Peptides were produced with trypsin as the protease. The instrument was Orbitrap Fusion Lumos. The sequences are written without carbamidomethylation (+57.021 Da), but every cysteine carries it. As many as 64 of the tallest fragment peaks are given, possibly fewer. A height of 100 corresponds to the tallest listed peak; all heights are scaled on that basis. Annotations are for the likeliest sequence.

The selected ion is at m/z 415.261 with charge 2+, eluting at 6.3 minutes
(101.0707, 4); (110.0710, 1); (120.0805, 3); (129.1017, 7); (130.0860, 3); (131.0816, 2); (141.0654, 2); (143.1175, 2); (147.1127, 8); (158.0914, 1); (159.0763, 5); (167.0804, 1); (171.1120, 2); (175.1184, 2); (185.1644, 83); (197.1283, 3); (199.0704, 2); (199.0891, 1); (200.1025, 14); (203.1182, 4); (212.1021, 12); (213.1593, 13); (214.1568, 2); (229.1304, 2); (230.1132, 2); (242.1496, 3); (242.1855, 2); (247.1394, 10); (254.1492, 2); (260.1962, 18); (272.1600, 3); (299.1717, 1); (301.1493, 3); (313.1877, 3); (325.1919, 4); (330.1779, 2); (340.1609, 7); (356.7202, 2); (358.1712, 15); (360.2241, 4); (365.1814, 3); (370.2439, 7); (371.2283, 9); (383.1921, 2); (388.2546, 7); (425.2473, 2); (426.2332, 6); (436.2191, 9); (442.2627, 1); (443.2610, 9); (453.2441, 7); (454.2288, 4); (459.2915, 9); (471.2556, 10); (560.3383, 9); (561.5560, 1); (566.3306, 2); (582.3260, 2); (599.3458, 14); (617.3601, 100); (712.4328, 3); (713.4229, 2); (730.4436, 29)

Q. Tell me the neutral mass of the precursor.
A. The value is 828.507 Da, the product of (m/z − 1.00728) and 2.

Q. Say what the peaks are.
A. [(617.3601, "y6"), (185.1644, "a2"), (730.4436, "y7"), (260.1962, "y2"), (358.1712, "internal GTAQ"), (200.1025, "internal AQ"), (599.3458, "y6-18"), (213.1593, "b2"), (212.1021, "internal GTA-18"), (459.2915, "y4"), (371.2283, "b4"), (560.3383, "y5"), (147.1127, "y1"), (370.2439, "y3-18"), (129.1017, "y1-18"), (388.2546, "y3"), (159.0763, "internal GT"), (101.0707, "imm(Q)"), (130.0860, "y1-17"), (272.1600, "y5-17^2"), (301.1493, "internal TAQ"), (712.4328, "y7-18"), (242.1496, "internal QL"), (313.1877, "internal AQL"), (242.1855, "a3"), (356.7202, "y7-18^2"), (141.0654, "internal GT-18"), (230.1132, "internal GTA"), (171.1120, "internal LG"), (143.1175, "internal LG-28"), (713.4229, "y7-17"), (131.0816, "internal GT-28"), (442.2627, "b5")]

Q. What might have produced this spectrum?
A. VLGTAQLK (99%)

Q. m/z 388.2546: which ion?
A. The peak at m/z 388.2546 is the ion y3, which here means the last 3 residues (QLK), charge 1+.

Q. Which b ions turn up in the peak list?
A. b2, b4 and b5.

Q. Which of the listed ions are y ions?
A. y1, y2, y3, y4, y5, y6 and y7.

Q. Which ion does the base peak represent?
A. At m/z 617.3601: y6, corresponding to the last 6 residues (GTAQLK), charge 1+.